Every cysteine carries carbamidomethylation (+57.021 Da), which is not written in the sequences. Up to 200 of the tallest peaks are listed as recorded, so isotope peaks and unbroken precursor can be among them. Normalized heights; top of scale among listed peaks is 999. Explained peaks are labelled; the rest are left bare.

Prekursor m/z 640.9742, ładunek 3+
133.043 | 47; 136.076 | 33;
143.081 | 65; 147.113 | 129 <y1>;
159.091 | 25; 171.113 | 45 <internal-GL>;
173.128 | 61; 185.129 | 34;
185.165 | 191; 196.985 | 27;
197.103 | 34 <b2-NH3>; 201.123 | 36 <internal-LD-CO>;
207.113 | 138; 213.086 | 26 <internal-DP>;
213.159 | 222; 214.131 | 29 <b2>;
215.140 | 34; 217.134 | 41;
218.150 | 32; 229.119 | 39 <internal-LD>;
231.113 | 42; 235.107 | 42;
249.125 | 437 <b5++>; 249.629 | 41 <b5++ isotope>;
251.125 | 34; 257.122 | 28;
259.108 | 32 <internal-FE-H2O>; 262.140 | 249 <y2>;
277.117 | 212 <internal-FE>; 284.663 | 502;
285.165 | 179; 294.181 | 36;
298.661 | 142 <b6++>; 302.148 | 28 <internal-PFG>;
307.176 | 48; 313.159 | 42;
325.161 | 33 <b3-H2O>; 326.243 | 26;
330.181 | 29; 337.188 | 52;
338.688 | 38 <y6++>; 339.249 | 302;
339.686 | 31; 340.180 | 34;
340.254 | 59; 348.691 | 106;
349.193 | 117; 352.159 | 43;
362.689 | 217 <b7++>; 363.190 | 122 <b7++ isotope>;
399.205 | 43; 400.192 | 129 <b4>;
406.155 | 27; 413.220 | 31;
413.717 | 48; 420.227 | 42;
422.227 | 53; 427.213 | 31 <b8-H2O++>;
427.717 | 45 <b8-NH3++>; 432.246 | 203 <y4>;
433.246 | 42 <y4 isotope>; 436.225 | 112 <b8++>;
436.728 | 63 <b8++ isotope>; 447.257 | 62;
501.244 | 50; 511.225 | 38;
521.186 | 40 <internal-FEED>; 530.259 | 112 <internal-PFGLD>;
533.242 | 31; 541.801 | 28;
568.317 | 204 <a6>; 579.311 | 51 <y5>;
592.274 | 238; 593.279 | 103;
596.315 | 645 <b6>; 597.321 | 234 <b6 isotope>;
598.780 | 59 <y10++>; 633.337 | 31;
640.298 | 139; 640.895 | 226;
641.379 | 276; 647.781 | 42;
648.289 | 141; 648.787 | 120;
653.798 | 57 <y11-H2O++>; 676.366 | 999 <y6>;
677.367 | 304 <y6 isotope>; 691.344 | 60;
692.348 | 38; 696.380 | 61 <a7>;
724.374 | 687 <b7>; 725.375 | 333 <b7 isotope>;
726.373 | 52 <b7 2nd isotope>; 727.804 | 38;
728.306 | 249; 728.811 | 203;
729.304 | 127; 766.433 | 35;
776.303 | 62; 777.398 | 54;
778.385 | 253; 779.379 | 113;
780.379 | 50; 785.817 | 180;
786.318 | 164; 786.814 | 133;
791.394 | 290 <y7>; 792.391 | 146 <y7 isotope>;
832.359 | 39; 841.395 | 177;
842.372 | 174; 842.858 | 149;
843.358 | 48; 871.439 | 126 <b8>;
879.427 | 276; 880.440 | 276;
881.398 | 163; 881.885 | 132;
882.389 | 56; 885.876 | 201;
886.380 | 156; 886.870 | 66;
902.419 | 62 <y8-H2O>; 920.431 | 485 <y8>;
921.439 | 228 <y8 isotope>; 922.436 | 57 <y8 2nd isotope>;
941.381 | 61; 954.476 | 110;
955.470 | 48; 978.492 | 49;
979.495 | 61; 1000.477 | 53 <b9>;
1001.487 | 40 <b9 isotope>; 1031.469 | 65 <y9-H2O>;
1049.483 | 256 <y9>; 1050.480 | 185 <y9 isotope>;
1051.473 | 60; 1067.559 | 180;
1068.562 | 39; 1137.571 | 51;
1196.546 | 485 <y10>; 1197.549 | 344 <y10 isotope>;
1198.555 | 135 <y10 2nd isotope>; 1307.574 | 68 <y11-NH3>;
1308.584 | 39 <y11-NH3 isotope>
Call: GREGPVQFEEDPFGLDK as its M+1 isotope 90%
Modifications: none
Calculated mass: 1918.9061 Da
Intensity explained: 52%
Backbone bonds with an ion: 13 of 16
From protein: SNW domain-containing protein 1 (SNW1, Q13573)
Residues: 487-503
Taxon: Homo sapiens

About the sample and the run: The specimen is from Homo sapiens. Conditions of this sample: strain: U2OS; treatment: untreated; time: 0 h; extract: His10-SUMO-2 conjugate purification (denaturing). The protein sample was treated with trypsin for digestion. Method used for fragmentation: HCD.